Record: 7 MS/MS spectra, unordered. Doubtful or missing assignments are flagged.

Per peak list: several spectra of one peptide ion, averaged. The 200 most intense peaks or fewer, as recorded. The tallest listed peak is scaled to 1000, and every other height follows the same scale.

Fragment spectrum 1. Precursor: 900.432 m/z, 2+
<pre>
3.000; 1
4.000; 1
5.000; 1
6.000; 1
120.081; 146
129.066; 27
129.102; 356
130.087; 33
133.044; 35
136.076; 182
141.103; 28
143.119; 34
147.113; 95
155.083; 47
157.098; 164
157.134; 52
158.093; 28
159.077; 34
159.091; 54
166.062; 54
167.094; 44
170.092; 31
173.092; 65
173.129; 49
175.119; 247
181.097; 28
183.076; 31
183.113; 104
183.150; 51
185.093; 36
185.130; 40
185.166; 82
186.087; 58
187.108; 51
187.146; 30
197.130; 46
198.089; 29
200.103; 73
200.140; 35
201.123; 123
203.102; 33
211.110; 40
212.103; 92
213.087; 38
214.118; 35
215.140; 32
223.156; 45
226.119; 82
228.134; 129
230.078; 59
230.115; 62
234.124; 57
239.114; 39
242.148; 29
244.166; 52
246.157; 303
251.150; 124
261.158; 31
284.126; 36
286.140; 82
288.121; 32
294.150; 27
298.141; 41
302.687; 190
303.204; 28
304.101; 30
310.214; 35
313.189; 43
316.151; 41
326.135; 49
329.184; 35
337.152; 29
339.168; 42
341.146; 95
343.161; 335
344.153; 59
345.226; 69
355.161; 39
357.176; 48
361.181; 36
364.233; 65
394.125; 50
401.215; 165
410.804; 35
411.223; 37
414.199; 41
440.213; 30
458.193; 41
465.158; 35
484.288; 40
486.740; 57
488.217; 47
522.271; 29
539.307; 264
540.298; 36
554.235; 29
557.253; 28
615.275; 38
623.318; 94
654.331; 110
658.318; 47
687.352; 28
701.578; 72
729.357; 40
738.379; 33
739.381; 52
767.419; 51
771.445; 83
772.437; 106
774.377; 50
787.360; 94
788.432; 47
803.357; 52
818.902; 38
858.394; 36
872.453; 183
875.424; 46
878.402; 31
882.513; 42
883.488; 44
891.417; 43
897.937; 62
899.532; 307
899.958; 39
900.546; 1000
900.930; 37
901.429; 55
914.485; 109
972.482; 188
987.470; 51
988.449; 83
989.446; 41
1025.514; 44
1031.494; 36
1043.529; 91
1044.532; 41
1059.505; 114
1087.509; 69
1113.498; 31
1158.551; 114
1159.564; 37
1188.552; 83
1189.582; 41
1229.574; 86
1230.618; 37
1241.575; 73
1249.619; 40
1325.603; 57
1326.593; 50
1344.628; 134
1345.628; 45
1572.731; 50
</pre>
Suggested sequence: INDLDADEFLDH[+57.0215]VAR, near certain, 99%
Assignments:
- y_1 +R, 175.119
- y_2 +A, 246.157
- y_3 +V, 345.226
- y_4 +H[+57.0215], 539.307
- y_5 +D, 654.331
- y_6 +L, 767.419
- y_7 +F, 914.485
- y_8 +E, 1043.529
- y_8 2+, 522.271
- y_9 +D, 1158.551
- y_11 +DA, 1344.628
- y_12 2+ +L, 729.357
- y_13 +D, 1572.731
- b_2 +IN, 228.134
- b_3 +D, 343.161
- y_1-NH3, 158.093
- y_8-H2O, 1025.514
- b_2-NH3, 211.110
- b_3-NH3, 326.135
- a_2, 200.140
- precursor-H2O 2+, 891.417
- int. NDLD, 458.193
- imm(F), 120.081
- y_8 isotope, 1044.532
- y_9 isotope, 1159.564
- y_11 isotope, 1345.628

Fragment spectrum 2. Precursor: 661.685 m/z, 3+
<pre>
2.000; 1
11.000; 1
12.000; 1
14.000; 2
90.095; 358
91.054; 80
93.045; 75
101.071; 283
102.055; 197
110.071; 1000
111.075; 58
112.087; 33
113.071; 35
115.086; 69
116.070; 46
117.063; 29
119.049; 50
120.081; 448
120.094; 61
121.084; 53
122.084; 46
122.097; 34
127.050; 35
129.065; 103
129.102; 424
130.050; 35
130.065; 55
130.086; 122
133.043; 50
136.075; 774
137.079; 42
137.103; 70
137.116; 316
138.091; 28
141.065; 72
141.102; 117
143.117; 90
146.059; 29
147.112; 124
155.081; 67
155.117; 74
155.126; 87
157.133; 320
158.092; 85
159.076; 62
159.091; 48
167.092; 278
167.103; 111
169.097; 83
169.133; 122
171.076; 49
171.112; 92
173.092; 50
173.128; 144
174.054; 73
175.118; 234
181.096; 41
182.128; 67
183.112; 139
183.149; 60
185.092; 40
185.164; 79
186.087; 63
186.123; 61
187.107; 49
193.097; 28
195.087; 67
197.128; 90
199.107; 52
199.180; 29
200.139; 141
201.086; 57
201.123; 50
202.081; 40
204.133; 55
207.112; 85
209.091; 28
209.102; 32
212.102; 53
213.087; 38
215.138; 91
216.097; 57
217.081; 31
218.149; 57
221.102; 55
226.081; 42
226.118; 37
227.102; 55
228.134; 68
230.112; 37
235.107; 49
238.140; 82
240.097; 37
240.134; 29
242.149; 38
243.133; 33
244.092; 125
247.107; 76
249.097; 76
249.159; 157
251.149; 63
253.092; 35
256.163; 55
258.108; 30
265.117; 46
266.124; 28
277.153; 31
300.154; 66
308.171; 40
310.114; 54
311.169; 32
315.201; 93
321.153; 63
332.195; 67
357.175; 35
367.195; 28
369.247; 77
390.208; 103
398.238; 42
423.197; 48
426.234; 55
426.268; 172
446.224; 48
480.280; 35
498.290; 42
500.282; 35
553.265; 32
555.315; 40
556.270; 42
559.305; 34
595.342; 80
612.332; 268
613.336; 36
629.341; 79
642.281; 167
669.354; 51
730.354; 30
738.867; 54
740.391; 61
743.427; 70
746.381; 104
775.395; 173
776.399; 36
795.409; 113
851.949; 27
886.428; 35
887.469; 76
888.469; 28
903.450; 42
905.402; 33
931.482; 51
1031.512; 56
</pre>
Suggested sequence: IAIIH[+57.0215]DK[+57.0215]QQYGEGLAR[+57.0215], long shot, 20% / [+57.0215]-IAIIH[+57.0215]DKQQYGEGLAR[+57.0215], long shot, 10% / [+57.0215]-IAIIHDK[+57.0215]QQYGEGLAR[+57.0215], long shot, 10%
The doubt is over which residue is modified.
Assignments for the leading candidate:
- b_13-H2O 2+, 775.395
- a_2, 157.133
- imm(Q), 101.071
- imm(E), 102.055
- imm(H), 110.071
- imm(Y), 136.075
- imm(H) isotope, 111.075
- imm(Y) isotope, 137.079

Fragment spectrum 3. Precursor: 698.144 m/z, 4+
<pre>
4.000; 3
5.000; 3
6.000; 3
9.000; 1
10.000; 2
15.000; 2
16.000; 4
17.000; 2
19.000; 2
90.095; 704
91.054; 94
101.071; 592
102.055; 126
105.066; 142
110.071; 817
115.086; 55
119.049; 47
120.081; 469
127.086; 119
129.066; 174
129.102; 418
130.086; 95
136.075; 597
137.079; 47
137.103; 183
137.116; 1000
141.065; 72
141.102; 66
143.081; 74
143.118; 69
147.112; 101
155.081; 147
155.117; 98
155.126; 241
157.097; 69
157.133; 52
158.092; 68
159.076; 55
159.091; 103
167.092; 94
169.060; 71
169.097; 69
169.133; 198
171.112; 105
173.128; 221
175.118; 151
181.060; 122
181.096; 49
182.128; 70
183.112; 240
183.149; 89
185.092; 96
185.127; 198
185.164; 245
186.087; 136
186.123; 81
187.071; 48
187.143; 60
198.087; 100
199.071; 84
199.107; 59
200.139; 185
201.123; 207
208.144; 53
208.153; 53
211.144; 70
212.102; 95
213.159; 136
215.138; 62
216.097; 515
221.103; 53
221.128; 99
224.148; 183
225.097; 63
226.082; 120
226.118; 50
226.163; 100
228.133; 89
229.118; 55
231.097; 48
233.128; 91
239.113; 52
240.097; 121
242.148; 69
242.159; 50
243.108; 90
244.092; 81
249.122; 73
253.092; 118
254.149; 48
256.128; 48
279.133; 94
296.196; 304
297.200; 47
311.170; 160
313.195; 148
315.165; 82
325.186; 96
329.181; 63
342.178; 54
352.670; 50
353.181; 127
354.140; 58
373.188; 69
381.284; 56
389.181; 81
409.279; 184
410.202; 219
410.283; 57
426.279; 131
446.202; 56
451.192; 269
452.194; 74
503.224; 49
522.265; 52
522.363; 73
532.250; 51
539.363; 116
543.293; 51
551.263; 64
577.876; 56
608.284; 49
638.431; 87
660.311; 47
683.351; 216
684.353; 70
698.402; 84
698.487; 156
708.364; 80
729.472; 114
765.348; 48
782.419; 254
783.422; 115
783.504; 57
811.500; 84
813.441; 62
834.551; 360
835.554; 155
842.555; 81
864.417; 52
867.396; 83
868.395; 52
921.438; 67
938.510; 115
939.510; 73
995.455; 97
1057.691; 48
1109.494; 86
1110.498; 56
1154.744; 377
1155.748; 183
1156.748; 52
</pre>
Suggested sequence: ISQVPTHDVGPYQNVPSK[+8.0142]PVVILSAK[+8.0142], very likely, 90%
Assignments:
- y_1 +K[+8.0142], 155.126
- y_2 +A, 226.163
- y_3 +S, 313.195
- y_4 +L, 426.279
- y_5 +I, 539.363
- y_6 +V, 638.431
- y_8 +PV, 834.551
- y_10 +SK[+8.0142], 1057.691
- y_11 +P, 1154.744
- y_11 2+, 577.876
- b_2 +IS, 201.123
- b_3 +Q, 329.181
- y_1-H2O, 137.116
- y_2-H2O, 208.153
- b_2-H2O, 183.112
- b_3-H2O, 311.170
- a_2, 173.128
- int. VGP, 254.149
- int. PVV, 296.196
- int. SQV, 315.165
- int. QVP, 325.186
- int. QNV, 342.178
- int. THD, 354.140
- int. PYQ, 389.181
- int. PVVI, 409.279
- int. GPYQ, 446.202
- int. PTHD, 451.192
- int. PYQN, 503.224
- int. PVVIL, 522.363
- imm(Q), 101.071
- imm(H), 110.071
- imm(Y), 136.075
- imm(Y) isotope, 137.079
- int. PVV isotope, 297.200
- int. PVVI isotope, 410.283
- int. PTHD isotope, 452.194
- y_8 isotope, 835.554
- y_11 isotope, 1155.748
- y_11 2nd isotope, 1156.748

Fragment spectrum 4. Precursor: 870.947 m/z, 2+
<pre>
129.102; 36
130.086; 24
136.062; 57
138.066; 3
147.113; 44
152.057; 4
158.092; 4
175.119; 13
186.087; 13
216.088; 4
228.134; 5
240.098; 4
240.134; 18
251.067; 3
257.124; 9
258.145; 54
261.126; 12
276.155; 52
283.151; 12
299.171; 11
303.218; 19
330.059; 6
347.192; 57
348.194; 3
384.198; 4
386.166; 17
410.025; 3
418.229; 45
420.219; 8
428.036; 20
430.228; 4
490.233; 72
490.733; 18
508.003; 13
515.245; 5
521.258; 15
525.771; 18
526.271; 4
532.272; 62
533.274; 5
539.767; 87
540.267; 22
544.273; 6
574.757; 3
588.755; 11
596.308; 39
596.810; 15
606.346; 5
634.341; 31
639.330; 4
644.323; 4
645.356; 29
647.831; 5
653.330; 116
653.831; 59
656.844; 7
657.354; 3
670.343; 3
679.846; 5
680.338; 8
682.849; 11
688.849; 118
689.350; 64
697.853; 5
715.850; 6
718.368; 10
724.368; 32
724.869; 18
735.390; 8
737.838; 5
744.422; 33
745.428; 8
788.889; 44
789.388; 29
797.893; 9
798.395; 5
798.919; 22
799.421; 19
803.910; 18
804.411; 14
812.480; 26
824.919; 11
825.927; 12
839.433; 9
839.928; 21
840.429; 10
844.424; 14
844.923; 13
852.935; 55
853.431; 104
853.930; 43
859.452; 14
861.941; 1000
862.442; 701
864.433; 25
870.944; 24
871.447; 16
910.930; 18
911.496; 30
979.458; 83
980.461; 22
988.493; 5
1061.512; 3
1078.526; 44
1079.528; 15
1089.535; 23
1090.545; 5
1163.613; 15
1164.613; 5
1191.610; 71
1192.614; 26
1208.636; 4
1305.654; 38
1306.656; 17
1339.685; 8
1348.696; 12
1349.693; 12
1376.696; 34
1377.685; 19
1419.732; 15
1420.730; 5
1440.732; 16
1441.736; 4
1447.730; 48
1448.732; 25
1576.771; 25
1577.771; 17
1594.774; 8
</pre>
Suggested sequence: S[+57.0215]RTHLTEDVINAAEK, near certain, 99%
Assignments:
- y_1 +K, 147.113
- y_2 +E, 276.155
- y_3 +A, 347.192
- y_4 +A, 418.229
- y_5 +N, 532.272
- y_6 +I, 645.356
- y_7 +V, 744.422
- y_8 +D, 859.452
- y_8 2+, 430.228
- y_9 +E, 988.493
- y_10 +T, 1089.535
- y_12 +HL, 1339.685
- y_12 2+, 670.343
- y_13 +T, 1440.732
- y_14 2+ +R, 798.919
- b_12 2+, 697.853
- b_14 +AE, 1594.774
- b_14 2+, 797.893
- y_1-H2O, 129.102
- y_1-NH3, 130.086
- y_2-H2O, 258.145
- y_5-NH3, 515.245
- b_2-H2O, 283.151
- b_3-H2O, 384.198
- b_4-H2O, 521.258
- b_5-H2O, 634.341
- b_6-H2O, 735.390
- b_7-H2O, 864.433
- b_8-H2O, 979.458
- b_8-H2O 2+, 490.233
- b_9-H2O, 1078.526
- b_9-H2O 2+, 539.767
- b_10-H2O, 1191.610
- b_10-H2O 2+, 596.308
- b_11-H2O, 1305.654
- b_11-H2O 2+, 653.330
- b_12-H2O, 1376.696
- b_12-H2O 2+, 688.849
- b_13-H2O, 1447.730
- b_13-H2O 2+, 724.368
- b_14-H2O, 1576.771
- b_14-H2O 2+, 788.889
- precursor-H2O 2+, 861.941
- precursor 2+, 870.944
- int. NA-CO, 158.092
- int. NA, 186.087
- int. IN, 228.134
- int. NAA, 257.124
- int. INA, 299.171
- int. NAAE, 386.166
- y_3 isotope, 348.194
- b_8-H2O 2+ isotope, 490.733
- y_5 isotope, 533.274
- b_9-H2O 2+ isotope, 540.267
- b_10-H2O 2+ isotope, 596.810
- b_11-H2O 2+ isotope, 653.831
- b_12-H2O 2+ isotope, 689.350
- b_13-H2O 2+ isotope, 724.869
- y_7 isotope, 745.428
- b_14-H2O 2+ isotope, 789.388
- b_14 2+ isotope, 798.395
- y_14 2+ isotope, 799.421
- precursor-H2O 2+ isotope, 862.442
- precursor 2+ isotope, 871.447
- b_8-H2O isotope, 980.461
- b_9-H2O isotope, 1079.528
- y_10 isotope, 1090.545
- b_10-H2O isotope, 1192.614
- b_11-H2O isotope, 1306.656
- b_12-H2O isotope, 1377.685
- y_13 isotope, 1441.736
- b_13-H2O isotope, 1448.732
- b_14-H2O isotope, 1577.771

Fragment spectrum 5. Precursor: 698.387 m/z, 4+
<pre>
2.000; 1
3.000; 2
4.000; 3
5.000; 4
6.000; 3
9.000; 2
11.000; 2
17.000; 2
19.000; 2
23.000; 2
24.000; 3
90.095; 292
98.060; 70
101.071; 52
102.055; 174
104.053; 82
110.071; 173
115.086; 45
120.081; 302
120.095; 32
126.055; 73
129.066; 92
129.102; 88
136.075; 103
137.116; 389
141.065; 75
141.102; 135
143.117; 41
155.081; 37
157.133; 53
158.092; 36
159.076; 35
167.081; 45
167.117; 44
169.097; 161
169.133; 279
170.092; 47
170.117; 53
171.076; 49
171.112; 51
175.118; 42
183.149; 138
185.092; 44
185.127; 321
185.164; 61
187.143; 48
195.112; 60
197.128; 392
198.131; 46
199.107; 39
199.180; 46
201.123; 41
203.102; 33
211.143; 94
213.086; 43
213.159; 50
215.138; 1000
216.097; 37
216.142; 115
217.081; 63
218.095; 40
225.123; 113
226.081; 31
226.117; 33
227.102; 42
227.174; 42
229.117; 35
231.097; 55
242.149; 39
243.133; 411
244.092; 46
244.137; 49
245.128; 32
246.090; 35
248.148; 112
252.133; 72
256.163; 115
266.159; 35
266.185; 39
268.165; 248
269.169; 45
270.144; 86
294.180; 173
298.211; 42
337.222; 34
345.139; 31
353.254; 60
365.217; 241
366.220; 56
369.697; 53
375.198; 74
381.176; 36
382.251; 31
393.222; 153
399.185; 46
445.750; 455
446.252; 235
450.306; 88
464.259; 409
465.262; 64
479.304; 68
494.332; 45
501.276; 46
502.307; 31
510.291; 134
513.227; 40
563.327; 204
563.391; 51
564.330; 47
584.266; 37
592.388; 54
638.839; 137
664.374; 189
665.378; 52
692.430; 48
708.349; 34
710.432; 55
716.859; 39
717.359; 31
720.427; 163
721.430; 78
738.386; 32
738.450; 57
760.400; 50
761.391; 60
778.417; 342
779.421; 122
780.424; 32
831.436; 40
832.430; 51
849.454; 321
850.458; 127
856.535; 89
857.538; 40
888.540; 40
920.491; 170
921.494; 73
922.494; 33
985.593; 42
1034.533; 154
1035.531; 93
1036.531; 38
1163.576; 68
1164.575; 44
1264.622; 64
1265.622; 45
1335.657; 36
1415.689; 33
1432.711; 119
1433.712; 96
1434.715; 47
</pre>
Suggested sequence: ELLPPVALLEK[+8.0142]FPATENAANTVAHAR[+10.0083], near certain, 99%
Assignments:
- y_1 +R[+10.0083], 185.127
- y_2 +A, 256.163
- y_3 +H, 393.222
- y_4 +A, 464.259
- y_5 +V, 563.327
- y_6 +T, 664.374
- y_7 +N, 778.417
- y_8 +A, 849.454
- y_9 +A, 920.491
- y_10 +N, 1034.533
- y_11 +E, 1163.576
- y_12 +T, 1264.622
- y_13 +A, 1335.657
- y_14 +P, 1432.711
- y_14 2+, 716.859
- b_2 +EL, 243.133
- b_7, 720.427
- y_1-H2O, 167.117
- y_4-H2O, 446.252
- y_7-H2O, 760.400
- y_7-NH3, 761.391
- y_8-H2O, 831.436
- y_8-NH3, 832.430
- y_14-NH3, 1415.689
- y_14-NH3 2+, 708.349
- b_2-H2O, 225.123
- a_1, 102.055
- a_2, 215.138
- a_7, 692.430
- int. PA-CO, 141.102
- int. VA-CO, 143.117
- int. PA, 169.097
- int. PV-CO, 169.133
- int. VA, 171.112
- int. LP-CO, 183.149
- int. PP, 195.112
- int. PV, 197.128
- int. LL-CO, 199.180
- int. TV, 201.123
- int. TE-CO, 203.102
- int. LP, 211.143
- int. TE-H2O, 213.086
- int. NT, 216.097
- int. EN-H2O, 226.081
- int. LL, 227.174
- int. TE, 231.097
- int. EN, 244.092
- int. FP, 245.128
- int. EK[+8.0142]-H2O, 248.148
- int. PAT-H2O, 252.133
- int. EK[+8.0142], 266.159
- int. PVA, 268.165
- int. PAT, 270.144
- int. PPV, 294.180
- int. ALL, 298.211
- int. TEN, 345.139
- int. PPVA, 365.217
- int. PATE, 399.185
- int. PVALL, 494.332
- int. PATEN, 513.227
- int. PATENA, 584.266
- imm(H), 110.071
- imm(F), 120.081
- int. PV isotope, 198.131
- a_2 isotope, 216.142
- b_2 isotope, 244.137
- int. PVA isotope, 269.169
- int. PPVA isotope, 366.220
- y_4 isotope, 465.262
- y_5 isotope, 564.330
- y_6 isotope, 665.378
- y_14 2+ isotope, 717.359
- b_7 isotope, 721.430
- y_7 isotope, 779.421
- y_7 2nd isotope, 780.424
- y_8 isotope, 850.458
- y_9 isotope, 921.494
- y_9 2nd isotope, 922.494
- y_10 isotope, 1035.531
- y_10 2nd isotope, 1036.531
- y_11 isotope, 1164.575
- y_12 isotope, 1265.622
- y_14 isotope, 1433.712
- y_14 2nd isotope, 1434.715

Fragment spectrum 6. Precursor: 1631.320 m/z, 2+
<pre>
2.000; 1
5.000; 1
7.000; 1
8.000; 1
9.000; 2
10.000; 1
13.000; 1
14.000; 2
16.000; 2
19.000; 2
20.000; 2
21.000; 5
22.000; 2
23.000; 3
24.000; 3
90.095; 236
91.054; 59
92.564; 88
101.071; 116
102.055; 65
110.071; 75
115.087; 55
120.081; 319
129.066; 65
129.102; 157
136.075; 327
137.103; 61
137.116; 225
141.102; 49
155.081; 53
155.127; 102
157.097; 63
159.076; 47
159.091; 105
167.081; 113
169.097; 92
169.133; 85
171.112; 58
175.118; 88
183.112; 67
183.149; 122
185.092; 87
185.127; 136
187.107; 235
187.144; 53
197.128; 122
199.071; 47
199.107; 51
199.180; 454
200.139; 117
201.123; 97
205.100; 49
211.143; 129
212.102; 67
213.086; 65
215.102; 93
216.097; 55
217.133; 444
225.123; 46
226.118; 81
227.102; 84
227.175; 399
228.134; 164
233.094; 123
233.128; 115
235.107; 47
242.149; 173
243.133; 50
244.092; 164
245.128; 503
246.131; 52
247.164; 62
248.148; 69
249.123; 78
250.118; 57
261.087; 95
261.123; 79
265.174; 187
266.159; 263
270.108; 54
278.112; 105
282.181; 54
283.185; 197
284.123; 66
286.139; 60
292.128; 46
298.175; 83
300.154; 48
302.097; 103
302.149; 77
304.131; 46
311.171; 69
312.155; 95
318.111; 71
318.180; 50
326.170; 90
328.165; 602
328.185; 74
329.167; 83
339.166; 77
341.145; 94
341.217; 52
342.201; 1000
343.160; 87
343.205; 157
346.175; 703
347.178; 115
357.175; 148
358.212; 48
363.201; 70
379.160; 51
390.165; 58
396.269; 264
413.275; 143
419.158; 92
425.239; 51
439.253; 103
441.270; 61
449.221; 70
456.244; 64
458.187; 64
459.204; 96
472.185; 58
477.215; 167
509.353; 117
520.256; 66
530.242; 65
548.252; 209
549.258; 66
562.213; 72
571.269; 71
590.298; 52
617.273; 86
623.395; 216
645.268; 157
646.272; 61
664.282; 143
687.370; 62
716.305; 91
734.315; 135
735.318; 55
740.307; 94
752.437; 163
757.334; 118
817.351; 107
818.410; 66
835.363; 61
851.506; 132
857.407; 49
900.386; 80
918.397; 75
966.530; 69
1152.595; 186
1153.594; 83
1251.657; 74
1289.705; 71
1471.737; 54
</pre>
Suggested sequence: LLDVPFTMADATTLTEAGYVGEDVENIIQK[+8.0142], very likely, 90%
Assignments:
- y_1 +K[+8.0142], 155.127
- y_2 +Q, 283.185
- y_3 +I, 396.269
- y_4 +I, 509.353
- y_5 +N, 623.395
- y_6 +E, 752.437
- y_7 +V, 851.506
- y_8 +D, 966.530
- y_10 +GE, 1152.595
- y_11 +V, 1251.657
- y_13 +GY, 1471.737
- b_2 +LL, 227.175
- b_3 +D, 342.201
- b_4 +V, 441.270
- y_1-H2O, 137.116
- y_2-H2O, 265.174
- y_2-NH3, 266.159
- a_2, 199.180
- a_4, 413.275
- int. VGE, 286.139
- int. AGY, 292.128
- int. GED, 302.097
- int. TMA, 304.131
- int. DVP, 312.155
- int. MAD, 318.111
- int. PFT-H2O, 328.165
- int. LDV, 328.185
- int. ENI-H2O, 339.166
- int. NII, 341.217
- int. VEN, 343.160
- int. PFT, 346.175
- int. ENI, 357.175
- int. TMAD, 419.158
- int. LDVP, 425.239
- int. VENI, 456.244
- int. DVEN, 458.187
- int. PFTM, 477.215
- int. PFTMA, 548.252
- imm(Q), 101.071
- imm(E), 102.055
- imm(F), 120.081
- imm(Y), 136.075
- int. PFT-H2O isotope, 329.167
- b_3 isotope, 343.205
- int. PFT isotope, 347.178
- int. PFTMA isotope, 549.258
- y_10 isotope, 1153.594

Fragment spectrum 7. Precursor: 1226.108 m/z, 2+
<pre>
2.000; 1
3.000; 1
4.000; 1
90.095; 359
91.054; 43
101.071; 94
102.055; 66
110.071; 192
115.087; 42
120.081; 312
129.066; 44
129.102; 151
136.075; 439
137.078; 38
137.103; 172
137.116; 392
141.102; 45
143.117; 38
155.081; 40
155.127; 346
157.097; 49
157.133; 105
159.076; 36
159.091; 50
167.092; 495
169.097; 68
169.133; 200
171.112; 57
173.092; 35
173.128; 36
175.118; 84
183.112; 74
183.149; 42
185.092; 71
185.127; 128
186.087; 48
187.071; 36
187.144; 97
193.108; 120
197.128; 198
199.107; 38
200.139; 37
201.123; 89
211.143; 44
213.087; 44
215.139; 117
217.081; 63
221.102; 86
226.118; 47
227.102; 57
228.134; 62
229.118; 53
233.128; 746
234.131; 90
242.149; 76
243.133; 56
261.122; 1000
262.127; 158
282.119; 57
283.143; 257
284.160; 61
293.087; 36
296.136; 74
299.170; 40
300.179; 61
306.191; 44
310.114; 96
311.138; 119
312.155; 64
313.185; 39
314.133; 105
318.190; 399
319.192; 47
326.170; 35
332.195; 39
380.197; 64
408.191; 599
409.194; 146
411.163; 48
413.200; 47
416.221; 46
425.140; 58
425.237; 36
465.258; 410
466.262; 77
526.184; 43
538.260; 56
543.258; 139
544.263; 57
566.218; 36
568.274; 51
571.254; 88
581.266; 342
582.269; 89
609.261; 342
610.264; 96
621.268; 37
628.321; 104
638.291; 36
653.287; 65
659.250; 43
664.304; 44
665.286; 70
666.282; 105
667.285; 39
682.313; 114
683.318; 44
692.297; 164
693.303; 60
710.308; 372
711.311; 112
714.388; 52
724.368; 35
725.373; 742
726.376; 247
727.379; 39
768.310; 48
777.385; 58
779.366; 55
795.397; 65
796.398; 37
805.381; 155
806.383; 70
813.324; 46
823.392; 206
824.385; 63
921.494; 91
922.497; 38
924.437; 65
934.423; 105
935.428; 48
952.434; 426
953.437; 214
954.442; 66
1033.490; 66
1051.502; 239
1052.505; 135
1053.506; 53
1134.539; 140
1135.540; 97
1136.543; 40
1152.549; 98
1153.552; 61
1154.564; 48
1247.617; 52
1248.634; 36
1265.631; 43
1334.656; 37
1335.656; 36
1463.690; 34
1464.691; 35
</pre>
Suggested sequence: AIDDH[+57.0215]TLEVTLSE[+57.0215]PVPYFYK, likely, 70% / AIDD[+57.0215]HTLEVTLSE[+57.0215]PVPYFYK, long shot, 10% / AID[+57.0215]DHTLEVTLSE[+57.0215]PVPYFYK, long shot, 10%
The doubt is over which residue is modified.
Assignments for the leading candidate:
- b_2 +AI, 185.127
- b_5 +DDH[+57.0215], 609.261
- b_6 +T, 710.308
- b_7 +L, 823.392
- b_8 +E, 952.434
- b_9 +V, 1051.502
- b_10 +T, 1152.549
- b_11 +L, 1265.631
- y_1-H2O, 129.102
- b_6-H2O, 692.297
- b_7-H2O, 805.381
- b_8-H2O, 934.423
- b_9-H2O, 1033.490
- b_10-H2O, 1134.539
- b_11-H2O, 1247.617
- b_12-H2O, 1334.656
- a_2, 157.133
- a_5, 581.266
- a_6, 682.313
- a_7, 795.397
- a_8, 924.437
- int. PYF, 408.191
- int. DH[+57.0215]T, 411.163
- int. DDH[+57.0215], 425.140
- int. DDH[+57.0215]T, 526.184
- int. H[+57.0215]TLE, 538.260
- int. PYFY, 571.254
- imm(E), 102.055
- imm(H), 110.071
- imm(F), 120.081
- imm(Y), 136.075
- imm(Y) isotope, 137.078
- int. PYF isotope, 409.194
- a_5 isotope, 582.269
- b_5 isotope, 610.264
- a_6 isotope, 683.318
- b_6-H2O isotope, 693.303
- b_6 isotope, 711.311
- a_7 isotope, 796.398
- b_7-H2O isotope, 806.383
- b_7 isotope, 824.385
- b_8-H2O isotope, 935.428
- b_8 isotope, 953.437
- b_8 2nd isotope, 954.442
- b_9 isotope, 1052.505
- b_9 2nd isotope, 1053.506
- b_10-H2O isotope, 1135.540
- b_10-H2O 2nd isotope, 1136.543
- b_10 isotope, 1153.552
- b_10 2nd isotope, 1154.564
- b_11-H2O isotope, 1248.634
- b_12-H2O isotope, 1335.656

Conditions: The analysed material came from Escherichia coli. Fragmentation: HCD.